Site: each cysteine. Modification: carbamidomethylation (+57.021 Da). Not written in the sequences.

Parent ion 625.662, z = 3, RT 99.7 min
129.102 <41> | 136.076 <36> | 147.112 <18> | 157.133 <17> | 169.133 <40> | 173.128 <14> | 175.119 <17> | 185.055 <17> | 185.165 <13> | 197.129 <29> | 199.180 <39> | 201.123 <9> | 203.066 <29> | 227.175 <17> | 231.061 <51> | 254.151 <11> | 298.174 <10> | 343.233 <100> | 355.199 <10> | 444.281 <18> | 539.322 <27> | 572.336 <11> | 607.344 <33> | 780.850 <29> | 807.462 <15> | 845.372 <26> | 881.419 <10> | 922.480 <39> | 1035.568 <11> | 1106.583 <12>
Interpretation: DDAPVGTLAIDSIYTPVK
Conf.: 0.90
Next best: n/a
Chemical formula: C84H135N19O29
Explained intensity: 72%
Bond coverage: 8 of 17
Protein: DNA-directed RNA polymerase subunit alpha (rpoA, Q8DS36)
Location: 155-172
Taxon: Streptococcus mutans
Residues whose order the peaks leave open: A3-A9, S12-I13, P16-V17
Fragment ions: y1 = 147.112; y3 = 343.233; y4 = 444.281; y5 = 607.344; y7 = 807.462; y8 = 922.480; y9 = 1035.568; b2 = 231.061; y1-H2O = 129.102; a2 = 203.066; internal-PV-CO = 169.133; internal-SI-CO = 173.128; internal-PV = 197.129; internal-SI = 201.123; internal-PVG = 254.151; internal-TPV = 298.174; internal-PVGT = 355.199; internal-PVGTLA = 539.322; imm. Y = 136.076

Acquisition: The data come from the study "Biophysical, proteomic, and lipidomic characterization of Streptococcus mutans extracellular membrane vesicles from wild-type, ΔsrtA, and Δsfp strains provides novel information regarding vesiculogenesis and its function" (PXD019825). Species of origin: Streptococcus mutans serotype C. The sample: material: cytoplasmic membrane; medium: Terleckyj defined medium; genotype: sfp deletion. The protease here was trypsin. Instrument for these spectra: Q Exactive HF.